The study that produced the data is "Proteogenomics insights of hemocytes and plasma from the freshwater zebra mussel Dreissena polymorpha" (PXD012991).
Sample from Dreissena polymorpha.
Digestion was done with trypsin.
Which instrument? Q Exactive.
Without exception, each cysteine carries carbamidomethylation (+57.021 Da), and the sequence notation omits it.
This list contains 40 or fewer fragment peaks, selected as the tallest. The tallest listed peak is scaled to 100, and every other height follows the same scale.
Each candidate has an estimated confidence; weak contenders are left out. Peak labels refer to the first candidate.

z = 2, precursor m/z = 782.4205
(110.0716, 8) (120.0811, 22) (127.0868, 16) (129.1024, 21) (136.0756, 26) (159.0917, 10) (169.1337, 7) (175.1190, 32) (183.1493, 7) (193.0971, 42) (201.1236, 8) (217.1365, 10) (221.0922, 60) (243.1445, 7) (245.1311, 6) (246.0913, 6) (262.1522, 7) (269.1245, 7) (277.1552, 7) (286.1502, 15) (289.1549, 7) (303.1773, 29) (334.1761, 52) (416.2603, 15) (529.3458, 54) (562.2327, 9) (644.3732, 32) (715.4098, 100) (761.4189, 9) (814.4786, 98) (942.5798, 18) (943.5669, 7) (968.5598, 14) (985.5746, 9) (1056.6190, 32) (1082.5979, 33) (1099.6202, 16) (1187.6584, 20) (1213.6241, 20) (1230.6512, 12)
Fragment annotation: 175.12 = y(1), 303.18 = y(2), 416.26 = y(3), 529.35 = y(4), 644.37 = y(5), 715.41 = y(6), 814.48 = y(7), 985.57 = y(8), 1099.62 = y(9), 1230.65 = y(10), 221.09 = b(2), 334.18 = b(3), 286.15 = y(2)-NH3, 968.56 = y(8)-NH3, 1082.60 = y(9)-NH3, 562.23 = b(5)-NH3, 193.10 = a(2), 217.14 = int(LM-CO), 245.13 = int(LM), 246.09 = int(MN), 277.16 = int(YL), 136.08 = imm Y
Candidate sequences:
* GYLMNK(+43.01)VADLIQR (90%)
Calculated mass: 1562.8239 Da
Matched intensity: 74%
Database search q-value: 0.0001
From protein: aldehyde dehydrogenase (NAD(+)) (DPMN_103504, A0A9D4HA63)
Position in protein: 105-117
Taxon: Dreissena polymorpha
Measured neutral mass: 1562.826 Da
Residues the ladder does not order: G1-Y2